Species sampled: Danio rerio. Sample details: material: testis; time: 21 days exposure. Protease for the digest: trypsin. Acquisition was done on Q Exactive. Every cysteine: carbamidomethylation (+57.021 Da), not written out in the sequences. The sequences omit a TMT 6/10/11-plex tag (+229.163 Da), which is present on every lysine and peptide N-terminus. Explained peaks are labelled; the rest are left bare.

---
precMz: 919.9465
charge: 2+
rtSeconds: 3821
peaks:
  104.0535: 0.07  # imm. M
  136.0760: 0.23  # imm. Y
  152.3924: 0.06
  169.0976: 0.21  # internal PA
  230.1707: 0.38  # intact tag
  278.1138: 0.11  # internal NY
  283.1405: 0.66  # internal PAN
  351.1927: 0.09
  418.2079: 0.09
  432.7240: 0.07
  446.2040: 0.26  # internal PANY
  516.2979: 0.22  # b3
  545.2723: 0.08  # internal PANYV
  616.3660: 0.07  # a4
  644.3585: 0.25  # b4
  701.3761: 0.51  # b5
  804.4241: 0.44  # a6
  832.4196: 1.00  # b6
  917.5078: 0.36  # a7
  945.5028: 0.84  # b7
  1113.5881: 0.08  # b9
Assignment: TGQQGMLPANYVEAM (highly likely)
PTMs: only the fixed ones; Monoisotopic mass: 1837.8905 Da; Precursor error: -6.6 ppm; Explained intensity: 95%; Protein match: LIM and SH3 domain protein 1 (lasp1, Q6NYJ1); Position in protein: 220-234; Order taken from the database: T1-Q3, P8-A9, N10-M15